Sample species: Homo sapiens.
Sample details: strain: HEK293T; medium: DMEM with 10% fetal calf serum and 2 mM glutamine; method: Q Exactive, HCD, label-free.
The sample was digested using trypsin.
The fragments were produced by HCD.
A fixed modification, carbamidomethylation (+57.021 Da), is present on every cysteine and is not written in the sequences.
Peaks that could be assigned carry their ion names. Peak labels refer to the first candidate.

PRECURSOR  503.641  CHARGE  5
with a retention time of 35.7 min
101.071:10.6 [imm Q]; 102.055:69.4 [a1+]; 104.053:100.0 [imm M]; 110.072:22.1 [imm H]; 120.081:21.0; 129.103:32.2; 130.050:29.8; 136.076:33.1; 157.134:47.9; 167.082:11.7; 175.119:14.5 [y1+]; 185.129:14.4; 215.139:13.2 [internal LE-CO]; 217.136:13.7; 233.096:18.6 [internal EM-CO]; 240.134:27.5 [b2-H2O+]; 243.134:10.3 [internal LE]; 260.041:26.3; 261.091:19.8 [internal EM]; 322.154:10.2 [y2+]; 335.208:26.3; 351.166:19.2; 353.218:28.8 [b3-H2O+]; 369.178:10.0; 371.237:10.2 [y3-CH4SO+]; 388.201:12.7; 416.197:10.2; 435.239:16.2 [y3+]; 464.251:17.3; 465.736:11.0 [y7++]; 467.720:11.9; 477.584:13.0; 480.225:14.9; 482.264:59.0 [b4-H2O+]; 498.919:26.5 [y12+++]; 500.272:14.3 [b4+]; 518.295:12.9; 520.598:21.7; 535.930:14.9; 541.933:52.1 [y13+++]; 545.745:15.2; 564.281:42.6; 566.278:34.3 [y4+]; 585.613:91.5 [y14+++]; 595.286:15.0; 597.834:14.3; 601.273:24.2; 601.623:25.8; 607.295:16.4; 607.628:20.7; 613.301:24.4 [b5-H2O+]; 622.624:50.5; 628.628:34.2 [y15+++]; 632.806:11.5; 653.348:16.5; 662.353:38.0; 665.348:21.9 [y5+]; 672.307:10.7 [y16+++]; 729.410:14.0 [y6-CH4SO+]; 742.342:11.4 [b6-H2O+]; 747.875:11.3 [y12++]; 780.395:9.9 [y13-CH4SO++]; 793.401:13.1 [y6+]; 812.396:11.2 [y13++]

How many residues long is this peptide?
20 amino acid residues.

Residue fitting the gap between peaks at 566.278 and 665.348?
Taking the difference yields 99.070, in agreement with valine (V), residue mass 99.068.

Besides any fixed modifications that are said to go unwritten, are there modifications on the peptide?
Yes. To report: oxidation on M19.

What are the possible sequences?
EKLEMEMEAARHEHQVMLM[+15.9949]R
Chance of being right: 0.98

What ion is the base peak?
m/z 104.053 is labelled imm M, which refers to the immonium ion of methionine.

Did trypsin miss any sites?
Number missed: 2, directly after K2 and R11.